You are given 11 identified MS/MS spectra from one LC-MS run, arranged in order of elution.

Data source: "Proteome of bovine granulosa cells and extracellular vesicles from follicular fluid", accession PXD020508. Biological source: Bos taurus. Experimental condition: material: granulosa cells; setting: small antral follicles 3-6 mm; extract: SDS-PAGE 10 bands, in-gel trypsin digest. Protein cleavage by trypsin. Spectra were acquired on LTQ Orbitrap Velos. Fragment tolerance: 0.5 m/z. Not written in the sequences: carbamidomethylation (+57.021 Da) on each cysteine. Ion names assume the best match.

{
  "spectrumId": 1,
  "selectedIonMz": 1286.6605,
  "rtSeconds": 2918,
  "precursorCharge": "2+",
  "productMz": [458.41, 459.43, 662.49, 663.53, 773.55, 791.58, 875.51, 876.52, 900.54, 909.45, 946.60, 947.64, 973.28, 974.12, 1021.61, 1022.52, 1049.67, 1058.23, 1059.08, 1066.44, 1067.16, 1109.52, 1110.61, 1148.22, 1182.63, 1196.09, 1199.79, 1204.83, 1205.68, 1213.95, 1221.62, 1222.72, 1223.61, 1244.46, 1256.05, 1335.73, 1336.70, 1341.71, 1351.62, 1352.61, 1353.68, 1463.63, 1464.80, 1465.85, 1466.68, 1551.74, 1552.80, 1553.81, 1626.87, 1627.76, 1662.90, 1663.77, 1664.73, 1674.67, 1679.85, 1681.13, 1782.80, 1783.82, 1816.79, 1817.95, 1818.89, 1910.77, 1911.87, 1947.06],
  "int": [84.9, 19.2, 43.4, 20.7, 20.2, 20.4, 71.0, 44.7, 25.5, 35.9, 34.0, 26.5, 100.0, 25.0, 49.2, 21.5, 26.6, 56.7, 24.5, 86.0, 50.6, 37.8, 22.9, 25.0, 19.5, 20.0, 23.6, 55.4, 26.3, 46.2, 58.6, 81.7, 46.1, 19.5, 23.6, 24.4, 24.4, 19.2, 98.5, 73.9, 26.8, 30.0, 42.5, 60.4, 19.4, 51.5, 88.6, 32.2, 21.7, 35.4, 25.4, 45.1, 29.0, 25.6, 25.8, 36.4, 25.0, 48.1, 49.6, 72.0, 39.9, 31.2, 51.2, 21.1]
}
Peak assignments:
- 458.41: y(4)
- 662.49: y(6)
- 946.60: y(9)
- 1109.52: y(10)
- 1351.62: y(13)
- 1464.80: y(14)
- 1551.74: y(15)
- 1679.85: y(16)
- 1816.79: y(17)
- 909.45: y(17)^2
- 973.28: y(18)^2
- 1066.44: y(20)^2
- 1021.61: b(10)
- 1221.62: b(12)
- 1335.73: b(14)
- 1463.63: b(15)
- 1626.87: b(16)
- 1782.80: b(18)
- 1910.77: b(19)
- 1058.23: b(21)^2
- 773.55: y(7)-NH3
- 1662.90: y(16)-NH3
- 1199.79: y(23)-H2O^2
- 875.51: b(9)-H2O
- 459.43: y(4) isotope
- 663.53: y(6) isotope
- 876.52: b(9)-H2O isotope
- 1022.52: b(10) isotope
- 1110.61: y(10) isotope
- 1336.70: b(14) isotope
- 1352.61: y(13) isotope
Candidate: VGAVDADKHQSLGGQYGVQGFPTIK
Estimated probability: 99%
Also possible: none
Theoretical neutral mass: 2571.3082 Da
Intensity explained: 53%
Bond coverage: 13 of 24
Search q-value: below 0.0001
Taxon: Bos taurus
Precursor neutral mass: 2571.306 Da

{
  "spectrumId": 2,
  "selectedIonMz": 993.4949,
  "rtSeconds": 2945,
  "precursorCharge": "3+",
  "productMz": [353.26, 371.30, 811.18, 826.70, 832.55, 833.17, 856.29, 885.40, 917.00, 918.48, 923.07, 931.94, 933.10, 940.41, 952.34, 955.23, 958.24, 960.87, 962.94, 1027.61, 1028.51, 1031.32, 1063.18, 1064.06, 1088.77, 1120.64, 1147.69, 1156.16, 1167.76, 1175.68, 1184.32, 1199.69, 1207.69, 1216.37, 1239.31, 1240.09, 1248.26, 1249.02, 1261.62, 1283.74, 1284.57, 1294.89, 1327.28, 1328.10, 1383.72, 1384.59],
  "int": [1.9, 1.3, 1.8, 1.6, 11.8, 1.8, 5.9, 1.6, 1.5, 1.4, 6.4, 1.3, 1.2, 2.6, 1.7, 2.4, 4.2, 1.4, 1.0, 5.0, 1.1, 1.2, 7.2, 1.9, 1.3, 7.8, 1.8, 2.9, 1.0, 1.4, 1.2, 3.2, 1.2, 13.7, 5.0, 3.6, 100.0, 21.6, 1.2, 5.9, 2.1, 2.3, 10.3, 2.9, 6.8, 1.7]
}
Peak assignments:
- 1027.61: y(17)^2
- 1063.18: y(18)^2
- 1120.64: y(19)^2
- 1156.16: y(20)^2
- 1199.69: y(21)^2
- 1248.26: y(22)^2
- 1283.74: y(23)^2
- 856.29: y(23)^3
- 1327.28: y(24)^2
- 1383.72: y(25)^2
- 923.07: y(25)^3
- 1239.31: y(22)-H2O^2
Candidate: VIISAPSADAPM(ox)FVM(ox)GVNHEKYNNTLK
Estimated probability: 90%
Also possible: none
Theoretical neutral mass: 2977.4678 Da
Intensity explained: 62%
Bond coverage: 9 of 26
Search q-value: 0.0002
Precursor neutral mass: 2977.463 Da

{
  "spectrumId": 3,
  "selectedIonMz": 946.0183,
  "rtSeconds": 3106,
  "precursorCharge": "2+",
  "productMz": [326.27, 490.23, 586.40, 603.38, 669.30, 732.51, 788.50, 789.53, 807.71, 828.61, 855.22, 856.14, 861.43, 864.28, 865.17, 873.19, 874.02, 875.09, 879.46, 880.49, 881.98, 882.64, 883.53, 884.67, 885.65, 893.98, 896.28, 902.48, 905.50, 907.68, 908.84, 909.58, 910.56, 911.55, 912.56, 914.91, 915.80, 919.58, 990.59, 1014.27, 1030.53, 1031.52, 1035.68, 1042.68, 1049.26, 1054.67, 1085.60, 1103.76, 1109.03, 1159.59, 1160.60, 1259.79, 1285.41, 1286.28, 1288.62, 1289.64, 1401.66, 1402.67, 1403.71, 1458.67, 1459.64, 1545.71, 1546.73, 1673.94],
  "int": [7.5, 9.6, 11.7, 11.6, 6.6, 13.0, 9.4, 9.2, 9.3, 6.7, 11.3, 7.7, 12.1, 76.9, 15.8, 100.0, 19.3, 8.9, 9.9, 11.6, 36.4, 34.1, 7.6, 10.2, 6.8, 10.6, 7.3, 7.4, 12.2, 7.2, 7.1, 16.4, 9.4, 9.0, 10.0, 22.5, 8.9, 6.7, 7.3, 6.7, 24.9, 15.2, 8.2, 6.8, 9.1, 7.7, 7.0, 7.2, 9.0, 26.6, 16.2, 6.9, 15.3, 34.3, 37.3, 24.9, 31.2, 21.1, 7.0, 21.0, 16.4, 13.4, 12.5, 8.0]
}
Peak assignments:
- 490.23: y(5)
- 603.38: y(6)
- 732.51: y(7)
- 861.43: y(8)
- 990.59: y(9)
- 1259.79: y(11)
- 807.71: y(14)^2
- 864.28: y(15)^2
- 788.50: b(6)
- 1030.53: b(8)
- 1159.59: b(9)
- 1288.62: b(10)
- 1401.66: b(11)
- 1458.67: b(12)
- 1545.71: b(13)
- 1673.94: b(14)
- 873.19: b(15)^2
- 586.40: y(6)-NH3
- 1085.60: y(10)-H2O
- 1031.52: b(8) isotope
- 1160.60: b(9) isotope
- 1289.64: b(10) isotope
- 1402.67: b(11) isotope
- 1459.64: b(12) isotope
- 1546.73: b(13) isotope
Candidate: YNQILRIEEELGSKAK
Estimated probability: 99%
Also possible: none
Theoretical neutral mass: 1890.0211 Da
Intensity explained: 54%
Bond coverage: 13 of 15
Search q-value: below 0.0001
Taxon: Bos taurus
Precursor neutral mass: 1890.022 Da

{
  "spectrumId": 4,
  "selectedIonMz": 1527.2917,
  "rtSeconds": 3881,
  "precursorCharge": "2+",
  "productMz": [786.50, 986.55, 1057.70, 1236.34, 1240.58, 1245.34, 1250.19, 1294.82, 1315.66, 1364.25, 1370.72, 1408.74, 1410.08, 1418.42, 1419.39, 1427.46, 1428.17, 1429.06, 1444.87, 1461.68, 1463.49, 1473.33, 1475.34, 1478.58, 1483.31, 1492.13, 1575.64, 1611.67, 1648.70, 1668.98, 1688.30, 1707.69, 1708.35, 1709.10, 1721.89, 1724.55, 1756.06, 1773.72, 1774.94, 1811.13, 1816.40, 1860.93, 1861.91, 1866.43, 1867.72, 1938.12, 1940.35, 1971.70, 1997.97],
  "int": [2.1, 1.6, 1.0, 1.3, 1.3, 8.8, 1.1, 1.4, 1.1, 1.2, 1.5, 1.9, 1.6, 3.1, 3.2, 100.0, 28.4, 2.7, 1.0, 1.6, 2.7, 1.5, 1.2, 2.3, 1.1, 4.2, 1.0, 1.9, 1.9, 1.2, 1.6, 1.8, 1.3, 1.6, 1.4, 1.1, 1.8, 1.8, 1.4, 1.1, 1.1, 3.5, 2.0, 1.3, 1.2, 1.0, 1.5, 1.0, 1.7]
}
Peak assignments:
- 786.50: y(7)
- 1860.93: y(18)
- 1245.34: y(24)^2
- 1427.46: y(28)^2
- 1418.42: y(28)-H2O^2
- 1861.91: y(18) isotope
Candidate: TVPPAVPGITFLSGGQSEEEASINLNAINK
Estimated probability: 90%
Also possible: none
Theoretical neutral mass: 3052.5717 Da
Intensity explained: 56%
Bond coverage: 4 of 29
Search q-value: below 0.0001
Taxon: Bos taurus
Precursor neutral mass: 3052.569 Da

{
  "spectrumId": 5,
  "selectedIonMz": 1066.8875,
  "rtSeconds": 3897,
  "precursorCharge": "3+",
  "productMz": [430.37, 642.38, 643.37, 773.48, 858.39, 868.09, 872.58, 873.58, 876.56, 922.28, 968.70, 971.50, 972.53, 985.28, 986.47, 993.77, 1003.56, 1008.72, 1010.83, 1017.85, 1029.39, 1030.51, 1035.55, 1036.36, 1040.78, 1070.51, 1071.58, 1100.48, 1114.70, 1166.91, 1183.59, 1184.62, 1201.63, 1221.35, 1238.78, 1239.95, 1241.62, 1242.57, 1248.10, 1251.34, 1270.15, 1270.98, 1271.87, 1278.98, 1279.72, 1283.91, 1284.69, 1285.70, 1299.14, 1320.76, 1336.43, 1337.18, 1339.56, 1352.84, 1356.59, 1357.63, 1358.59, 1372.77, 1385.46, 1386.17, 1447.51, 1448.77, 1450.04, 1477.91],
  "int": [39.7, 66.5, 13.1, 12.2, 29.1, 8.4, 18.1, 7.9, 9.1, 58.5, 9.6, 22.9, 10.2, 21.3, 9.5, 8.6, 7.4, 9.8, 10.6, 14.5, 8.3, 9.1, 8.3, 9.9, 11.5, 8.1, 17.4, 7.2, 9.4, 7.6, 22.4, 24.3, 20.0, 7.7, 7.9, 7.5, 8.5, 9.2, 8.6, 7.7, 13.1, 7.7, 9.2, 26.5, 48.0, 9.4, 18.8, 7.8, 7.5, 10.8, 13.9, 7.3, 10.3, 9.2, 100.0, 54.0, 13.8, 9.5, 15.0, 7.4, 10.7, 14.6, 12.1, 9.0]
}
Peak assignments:
- 430.37: y(4)
- 642.38: y(6)
- 858.39: y(8)
- 971.50: y(9)
- 1070.51: y(10)
- 1183.59: y(11)
- 1284.69: y(12)
- 922.28: y(17)^2
- 1036.36: y(19)^2
- 1071.58: b(9)
- 1241.62: b(11)
- 1356.59: b(12)
- 876.56: b(16)^2
- 1008.72: b(18)^2
- 1114.70: b(20)^2
- 1385.46: b(25)^2
- 1270.15: b(23)-H2O^2
- 1100.48: a(10)
- 643.37: y(6) isotope
- 972.53: y(9) isotope
- 1285.70: y(12) isotope
- 1357.63: b(12) isotope
Candidate: NRPTSITWDGLDPGKLYTLVLTDPDAPSR
Estimated probability: 99%
Also possible: none
Theoretical neutral mass: 3197.6357 Da
Intensity explained: 52%
Bond coverage: 12 of 28
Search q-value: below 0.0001
Taxon: Bos taurus
Precursor neutral mass: 3197.641 Da

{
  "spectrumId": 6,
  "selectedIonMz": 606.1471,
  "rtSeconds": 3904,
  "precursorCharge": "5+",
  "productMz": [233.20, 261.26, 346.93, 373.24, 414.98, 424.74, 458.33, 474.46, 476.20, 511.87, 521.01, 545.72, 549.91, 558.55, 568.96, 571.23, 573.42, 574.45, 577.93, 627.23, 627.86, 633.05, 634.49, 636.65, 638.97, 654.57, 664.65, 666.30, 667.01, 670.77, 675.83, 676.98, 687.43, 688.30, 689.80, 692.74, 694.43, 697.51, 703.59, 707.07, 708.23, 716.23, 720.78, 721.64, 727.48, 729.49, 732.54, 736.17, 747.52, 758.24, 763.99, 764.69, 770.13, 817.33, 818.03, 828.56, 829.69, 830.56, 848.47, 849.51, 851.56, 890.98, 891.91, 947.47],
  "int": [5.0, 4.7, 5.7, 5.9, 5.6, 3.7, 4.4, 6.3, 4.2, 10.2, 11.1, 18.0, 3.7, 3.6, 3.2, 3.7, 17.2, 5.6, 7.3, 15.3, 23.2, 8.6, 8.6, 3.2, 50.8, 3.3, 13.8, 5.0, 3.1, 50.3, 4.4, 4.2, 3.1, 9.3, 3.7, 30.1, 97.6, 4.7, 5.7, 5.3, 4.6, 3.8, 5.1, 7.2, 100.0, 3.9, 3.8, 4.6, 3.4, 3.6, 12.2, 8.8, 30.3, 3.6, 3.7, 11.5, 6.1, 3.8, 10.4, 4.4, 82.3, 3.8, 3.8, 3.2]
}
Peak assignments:
- 828.56: y(7)
- 521.01: y(9)^2
- 511.87: y(14)^3
- 545.72: y(15)^3
- 670.77: y(18)^3
- 694.43: y(19)^3
- 727.48: y(20)^3
- 770.13: y(21)^3
- 851.56: y(23)^3
- 261.26: b(2)
- 476.20: b(4)
- 573.42: b(5)
- 848.47: b(7)
- 947.47: b(8)
- 664.65: y(18)-H2O^3
- 763.99: y(21)-H2O^3
- 233.20: a(2)
- 574.45: b(5) isotope
- 829.69: y(7) isotope
- 849.51: b(7) isotope
Candidate: FLSQPFQVAEVFTGHLGKLVPLKETIK
Estimated probability: 99%
Also possible: none
Theoretical neutral mass: 3025.7005 Da
Intensity explained: 61%
Bond coverage: 11 of 26
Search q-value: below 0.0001
Precursor neutral mass: 3025.699 Da

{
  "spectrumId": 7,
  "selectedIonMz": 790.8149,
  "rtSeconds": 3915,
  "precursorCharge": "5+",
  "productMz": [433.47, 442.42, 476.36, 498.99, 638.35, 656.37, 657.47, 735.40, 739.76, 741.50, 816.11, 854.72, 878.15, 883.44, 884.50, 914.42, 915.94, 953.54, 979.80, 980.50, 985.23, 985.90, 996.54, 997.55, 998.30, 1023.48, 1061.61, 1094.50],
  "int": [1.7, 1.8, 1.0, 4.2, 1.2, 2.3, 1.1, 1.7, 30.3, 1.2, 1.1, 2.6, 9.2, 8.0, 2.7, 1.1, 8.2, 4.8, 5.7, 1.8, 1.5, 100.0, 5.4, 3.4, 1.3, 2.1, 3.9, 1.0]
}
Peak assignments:
- 878.15: y(23)^3
- 915.94: y(24)^3
- 953.54: y(25)^3
- 985.90: y(26)^3
- 1023.48: y(27)^3
- 656.37: b(7)
- 883.44: b(9)
- 996.54: b(10)
- 498.99: b(10)^2
- 657.47: b(7) isotope
- 884.50: b(9) isotope
- 997.55: b(10) isotope
Candidate: RQGGLGSINIPLLADLNHQISKDYGVYLEDSGHTLR
Estimated probability: 90%
Also possible: none
Theoretical neutral mass: 3949.0446 Da
Intensity explained: 72%
Bond coverage: 6 of 35
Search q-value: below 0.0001
Taxon: Bos taurus
Precursor neutral mass: 3949.038 Da

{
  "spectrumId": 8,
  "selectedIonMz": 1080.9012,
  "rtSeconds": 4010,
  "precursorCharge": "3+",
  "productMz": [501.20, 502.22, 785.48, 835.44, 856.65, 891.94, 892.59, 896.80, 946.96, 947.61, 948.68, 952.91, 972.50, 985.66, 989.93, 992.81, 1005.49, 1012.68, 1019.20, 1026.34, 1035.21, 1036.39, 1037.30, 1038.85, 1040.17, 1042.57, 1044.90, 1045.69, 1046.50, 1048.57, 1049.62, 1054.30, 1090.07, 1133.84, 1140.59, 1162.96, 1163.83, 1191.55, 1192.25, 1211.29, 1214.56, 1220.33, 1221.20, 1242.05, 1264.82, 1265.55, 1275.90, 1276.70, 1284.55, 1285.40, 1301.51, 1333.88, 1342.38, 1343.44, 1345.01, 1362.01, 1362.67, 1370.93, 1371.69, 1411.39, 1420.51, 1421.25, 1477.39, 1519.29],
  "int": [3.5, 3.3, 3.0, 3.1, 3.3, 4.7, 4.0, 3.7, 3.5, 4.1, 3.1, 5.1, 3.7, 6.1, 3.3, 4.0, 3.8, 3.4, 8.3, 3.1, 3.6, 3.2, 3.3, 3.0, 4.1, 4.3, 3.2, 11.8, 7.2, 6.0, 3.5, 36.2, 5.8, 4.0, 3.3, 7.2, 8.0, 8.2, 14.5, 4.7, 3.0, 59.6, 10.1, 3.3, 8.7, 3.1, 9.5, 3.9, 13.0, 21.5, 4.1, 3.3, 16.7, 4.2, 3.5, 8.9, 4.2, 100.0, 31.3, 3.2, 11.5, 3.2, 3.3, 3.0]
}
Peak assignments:
- 856.65: y(8)
- 985.66: y(9)
- 835.44: y(15)^2
- 891.94: y(16)^2
- 1005.49: y(18)^2
- 1054.30: y(19)^2
- 1191.55: y(22)^2
- 1220.33: y(23)^2
- 1284.55: y(24)^2
- 1342.38: y(25)^2
- 1370.93: y(26)^2
- 1420.51: y(27)^2
- 1477.39: y(28)^2
- 1019.20: y(29)^3
- 501.20: b(5)
- 1275.90: y(24)-H2O^2
- 1214.56: b(13)-NH3
- 1362.01: y(26)-H2O^2 or b(26)-NH3^2
Candidate: DATNVGDEGGFAPNILENKEALELLKNAIGK
Estimated probability: 99%
Also possible: none
Theoretical neutral mass: 3239.6674 Da
Intensity explained: 54%
Bond coverage: 14 of 30
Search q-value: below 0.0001
Taxon: Bos taurus
Precursor neutral mass: 3239.682 Da

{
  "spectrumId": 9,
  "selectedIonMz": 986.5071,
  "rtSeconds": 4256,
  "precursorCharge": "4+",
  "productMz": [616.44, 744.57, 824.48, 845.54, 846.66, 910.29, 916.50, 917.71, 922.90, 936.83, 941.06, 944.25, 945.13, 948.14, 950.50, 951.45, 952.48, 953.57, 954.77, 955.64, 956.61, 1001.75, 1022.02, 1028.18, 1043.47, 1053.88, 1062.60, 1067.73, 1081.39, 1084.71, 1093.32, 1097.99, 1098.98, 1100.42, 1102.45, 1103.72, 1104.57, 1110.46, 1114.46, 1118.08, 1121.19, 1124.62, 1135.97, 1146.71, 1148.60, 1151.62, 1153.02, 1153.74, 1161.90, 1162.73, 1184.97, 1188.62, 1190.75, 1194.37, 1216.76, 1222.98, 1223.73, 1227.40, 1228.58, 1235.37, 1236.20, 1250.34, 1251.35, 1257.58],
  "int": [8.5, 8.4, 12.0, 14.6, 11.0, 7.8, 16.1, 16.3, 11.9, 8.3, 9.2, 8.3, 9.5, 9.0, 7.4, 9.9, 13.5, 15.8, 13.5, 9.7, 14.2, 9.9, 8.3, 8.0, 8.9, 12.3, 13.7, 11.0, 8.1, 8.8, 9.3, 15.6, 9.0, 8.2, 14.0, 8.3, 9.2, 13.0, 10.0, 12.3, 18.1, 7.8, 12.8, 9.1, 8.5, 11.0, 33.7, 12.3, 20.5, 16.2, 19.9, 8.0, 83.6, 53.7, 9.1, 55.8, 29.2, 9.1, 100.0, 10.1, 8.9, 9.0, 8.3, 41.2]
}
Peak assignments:
- 616.44: y(5)
- 744.57: y(6)
- 916.50: y(8)
- 1102.45: y(10)
- 917.71: b(16)^2
- 1161.90: b(21)^2
- 1235.37: b(22)^2
- 910.29: b(25)^3
- 845.54: y(7) or b(8)
- 1190.75: b(33)^3 or y(32)-H2O^3
Candidate: QVAGTM(ox)KLELAQYREVAAFAQFGSDLDAATQQLLSR
Estimated probability: 90%
Also possible: none
Theoretical neutral mass: 3941.9946 Da
Intensity explained: 19%
Bond coverage: 8 of 35
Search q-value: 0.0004
Taxon: Bos taurus
Precursor neutral mass: 3941.999 Da

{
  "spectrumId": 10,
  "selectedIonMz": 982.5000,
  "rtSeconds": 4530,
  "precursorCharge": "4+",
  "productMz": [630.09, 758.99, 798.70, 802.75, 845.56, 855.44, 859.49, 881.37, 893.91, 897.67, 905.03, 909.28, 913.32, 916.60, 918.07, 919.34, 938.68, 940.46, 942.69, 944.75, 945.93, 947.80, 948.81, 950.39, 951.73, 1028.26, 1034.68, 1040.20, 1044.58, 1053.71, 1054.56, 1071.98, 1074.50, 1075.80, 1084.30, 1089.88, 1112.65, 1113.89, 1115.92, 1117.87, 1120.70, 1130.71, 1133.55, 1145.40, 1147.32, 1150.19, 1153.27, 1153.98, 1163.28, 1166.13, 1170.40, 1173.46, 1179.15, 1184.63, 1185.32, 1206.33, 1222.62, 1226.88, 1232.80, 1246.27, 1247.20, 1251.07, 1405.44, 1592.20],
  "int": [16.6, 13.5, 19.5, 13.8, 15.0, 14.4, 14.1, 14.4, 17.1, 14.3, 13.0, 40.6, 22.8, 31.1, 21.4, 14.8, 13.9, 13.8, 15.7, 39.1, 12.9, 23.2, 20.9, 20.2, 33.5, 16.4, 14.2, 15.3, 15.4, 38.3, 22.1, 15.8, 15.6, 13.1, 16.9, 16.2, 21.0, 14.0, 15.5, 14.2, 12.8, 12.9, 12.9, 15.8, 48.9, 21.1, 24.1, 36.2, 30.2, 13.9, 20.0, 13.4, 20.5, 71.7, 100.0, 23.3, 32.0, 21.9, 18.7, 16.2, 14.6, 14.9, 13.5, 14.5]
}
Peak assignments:
- 845.56: y(7)
- 916.60: y(8)
- 1089.88: b(20)^2
- 1153.98: b(21)^2
- 905.03: b(25)^3
- 942.69: b(26)^3
- 1592.20: b(30)^2
- 1147.32: b(32)^3
- 1185.32: b(33)^3
- 1222.62: b(34)^3
- 940.46: b(9)-H2O
- 1053.71: b(10)-H2O or b(19)^2
Candidate: QVAGTMKLELAQYREVAAFAQFGSDLDAATQQLLSR
Estimated probability: 90%
Also possible: none
Theoretical neutral mass: 3925.9996 Da
Intensity explained: 27%
Bond coverage: 10 of 35
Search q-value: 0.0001
Taxon: Bos taurus
Precursor neutral mass: 3925.971 Da

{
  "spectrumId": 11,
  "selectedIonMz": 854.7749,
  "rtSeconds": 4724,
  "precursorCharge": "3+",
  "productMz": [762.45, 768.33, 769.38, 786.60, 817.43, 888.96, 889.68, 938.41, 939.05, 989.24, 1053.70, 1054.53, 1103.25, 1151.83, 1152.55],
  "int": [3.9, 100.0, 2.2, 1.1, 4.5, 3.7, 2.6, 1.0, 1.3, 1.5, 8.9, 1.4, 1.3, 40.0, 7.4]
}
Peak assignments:
- 888.96: y(16)^2
- 1053.70: y(19)^2
- 1151.83: y(21)^2
- 768.33: y(21)^3
- 817.43: y(22)^3
Candidate: IFPVETVVEEAIQCAEKIASNSK
Estimated probability: 90%
Also possible: none
Theoretical neutral mass: 2561.3047 Da
Intensity explained: 87%
Bond coverage: 4 of 22
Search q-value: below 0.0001
Precursor neutral mass: 2561.303 Da